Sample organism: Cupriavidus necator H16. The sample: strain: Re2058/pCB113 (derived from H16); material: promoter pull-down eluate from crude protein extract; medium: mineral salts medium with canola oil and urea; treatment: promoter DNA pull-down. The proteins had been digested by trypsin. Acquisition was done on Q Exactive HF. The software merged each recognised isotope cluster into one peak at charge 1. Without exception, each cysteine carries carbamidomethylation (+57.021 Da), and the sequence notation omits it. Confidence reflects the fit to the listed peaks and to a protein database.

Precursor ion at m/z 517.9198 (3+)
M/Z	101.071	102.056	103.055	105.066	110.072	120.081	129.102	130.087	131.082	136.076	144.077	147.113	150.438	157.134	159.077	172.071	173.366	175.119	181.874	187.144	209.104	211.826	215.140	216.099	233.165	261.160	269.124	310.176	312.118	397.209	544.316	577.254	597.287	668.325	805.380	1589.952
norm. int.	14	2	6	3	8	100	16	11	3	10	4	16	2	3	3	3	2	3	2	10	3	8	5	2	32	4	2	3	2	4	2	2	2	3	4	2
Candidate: FIASQEAHAAESYK (confident)
Chemical formula: C69H102N18O23
Monoisotopic mass: 1550.7365 Da
Bond coverage: 7 of 13
Protein's organism: Cupriavidus necator
Neutral mass: 1550.738 Da
Labelled peaks: 120.081 [imm(F)], 233.165 [a(2)], 129.102 [y(1)-18], 147.113 [y(1)], 101.071 [imm(Q)], 130.087 [y(1)-17], 136.076 [imm(Y)], 110.072 [imm(H)], 805.380 [y(7)], 397.209 [y(3)], 261.160 [b(2)], 668.325 [y(6)], 131.082 [int(AS-28)], 159.077 [int(AS)], 310.176 [y(2)], 209.104 [int(AH)], 216.099 [int(SQ)], 597.287 [y(5)], 102.056 [imm(E)]